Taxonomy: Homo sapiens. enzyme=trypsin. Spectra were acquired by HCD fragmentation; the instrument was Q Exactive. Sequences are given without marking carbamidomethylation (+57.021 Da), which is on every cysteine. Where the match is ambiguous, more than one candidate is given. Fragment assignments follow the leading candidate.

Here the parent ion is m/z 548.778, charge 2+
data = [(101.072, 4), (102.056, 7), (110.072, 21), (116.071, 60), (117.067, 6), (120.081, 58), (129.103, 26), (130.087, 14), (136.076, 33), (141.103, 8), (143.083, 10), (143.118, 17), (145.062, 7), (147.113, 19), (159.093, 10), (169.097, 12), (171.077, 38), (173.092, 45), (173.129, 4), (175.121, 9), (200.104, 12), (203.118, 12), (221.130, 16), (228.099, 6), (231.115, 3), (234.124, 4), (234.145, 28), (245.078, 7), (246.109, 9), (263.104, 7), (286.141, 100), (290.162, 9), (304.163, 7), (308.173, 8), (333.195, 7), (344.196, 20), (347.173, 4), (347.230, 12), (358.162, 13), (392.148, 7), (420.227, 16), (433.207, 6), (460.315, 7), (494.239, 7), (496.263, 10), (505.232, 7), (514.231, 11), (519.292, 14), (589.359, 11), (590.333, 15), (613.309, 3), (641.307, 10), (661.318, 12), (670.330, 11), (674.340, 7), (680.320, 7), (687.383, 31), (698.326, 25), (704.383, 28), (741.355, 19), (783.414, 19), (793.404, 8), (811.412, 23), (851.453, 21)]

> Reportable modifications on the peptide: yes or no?
No modifications to list.

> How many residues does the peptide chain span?
Residues: 10.

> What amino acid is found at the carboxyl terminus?
Lysine, written K.

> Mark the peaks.
y1 147.113, y2 234.145, y3 347.230, y4 460.315, y5 589.359, y6 704.383, y7 851.453, b2 145.062, b3 246.109, y1-H2O 129.103, y1-NH3 130.087, y9-H2O^2 496.263, b3-H2O 228.099, a2 117.067, DEL internal 358.162, FDE internal 392.148, FDEL internal 505.232, E immonium 102.056, F immonium 120.081

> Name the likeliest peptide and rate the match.
SGTFDELLSK
Posterior probability: 99%
Not ruled out: none

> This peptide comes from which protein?
Cationic amino acid transporter 2 (SLC7A2, P52569), residues 135 to 144.

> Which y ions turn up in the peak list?
y1, y2, y3, y4, y5, y6 and y7.

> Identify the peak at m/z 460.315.
m/z: 460.315 | Ion: y4 | Description: the last 4 residues (LLSK), charge 1+

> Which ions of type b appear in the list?
b2 and b3.